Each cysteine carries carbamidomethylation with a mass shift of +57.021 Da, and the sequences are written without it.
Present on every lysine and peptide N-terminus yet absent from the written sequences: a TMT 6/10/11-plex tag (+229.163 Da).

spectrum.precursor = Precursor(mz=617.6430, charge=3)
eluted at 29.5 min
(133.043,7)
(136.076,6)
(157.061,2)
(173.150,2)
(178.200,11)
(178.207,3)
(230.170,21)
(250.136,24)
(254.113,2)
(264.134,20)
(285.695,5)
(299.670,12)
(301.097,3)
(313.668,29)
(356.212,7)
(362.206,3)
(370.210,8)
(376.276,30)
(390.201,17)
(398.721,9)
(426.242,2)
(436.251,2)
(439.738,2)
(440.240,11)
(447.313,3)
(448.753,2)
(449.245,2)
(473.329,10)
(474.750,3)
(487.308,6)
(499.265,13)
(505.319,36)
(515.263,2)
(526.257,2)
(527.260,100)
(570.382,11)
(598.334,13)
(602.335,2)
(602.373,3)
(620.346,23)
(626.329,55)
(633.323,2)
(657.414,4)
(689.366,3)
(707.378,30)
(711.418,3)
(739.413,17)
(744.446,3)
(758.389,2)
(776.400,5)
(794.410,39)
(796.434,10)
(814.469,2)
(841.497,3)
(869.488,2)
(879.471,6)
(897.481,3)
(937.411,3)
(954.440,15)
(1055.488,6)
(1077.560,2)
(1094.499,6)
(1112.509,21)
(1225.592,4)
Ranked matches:
#1 CHVIGTCSSDEK (firm, 99%)
Modifications: only the fixed ones | Calculated monoisotopic mass: 1849.9068 Da | Precursor mass error: +0.2 ppm | Matched intensity: 81% | Cleavages seen: 11 of 11 | Protein: Prostaglandin reductase-3 (Ptgr3, Q8BGC4) | Protein positions: 198-209 | Organism: Mus musculus | Order taken from the database: none
Assigned peaks:
(133.043,7) immonium C(cam)
(136.076,6) ?
(157.061,2) ?
(173.150,2) ?
(178.200,11) ?
(178.207,3) ?
(230.170,21) whole tag
(250.136,24) ?
(254.113,2) ?
(264.134,20) b2²⁺
(285.695,5) ?
(299.670,12) ?
(301.097,3) ?
(313.668,29) b3²⁺
(356.212,7) ?
(362.206,3) a1
(370.210,8) b4²⁺
(376.276,30) y1
(390.201,17) b1
(398.721,9) b5²⁺
(426.242,2) ?
(436.251,2) ?
(439.738,2) ?
(440.240,11) b6-H2O²⁺
(447.313,3) ?
(448.753,2) ?
(449.245,2) b6²⁺
(473.329,10) ?
(474.750,3) ?
(487.308,6) y2-H2O
(499.265,13) a2
(505.319,36) y2
(515.263,2) ?
(526.257,2) ?
(527.260,100) b2
(570.382,11) ?
(598.334,13) a3
(602.335,2) y3-H2O
(602.373,3) ?
(620.346,23) y3
(626.329,55) b3
(633.323,2) ?
(657.414,4) ?
(689.366,3) y4-H2O
(707.378,30) y4
(711.418,3) a4
(739.413,17) b4
(744.446,3) ?
(758.389,2) ?
(776.400,5) y5-H2O
(794.410,39) y5
(796.434,10) b5
(814.469,2) ?
(841.497,3) ?
(869.488,2) a6
(879.471,6) b6-H2O
(897.481,3) b6
(937.411,3) y6-NH3
(954.440,15) y6
(1055.488,6) y7
(1077.560,2) ?
(1094.499,6) y8-H2O
(1112.509,21) y8
(1225.592,4) y9

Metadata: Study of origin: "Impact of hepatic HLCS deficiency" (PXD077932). The analysed material came from Mus musculus. Sample details: run type: fraction series; material: liver; genotype: Hlcs floxed; time: 24 h fasted; tmt mix: eGFP-injected control and iCre-injected Hlcs liver knockout; fraction: 13. Proteolytic enzyme: trypsin. Instrument used: Orbitrap Fusion Lumos. Fragmentation used: HCD.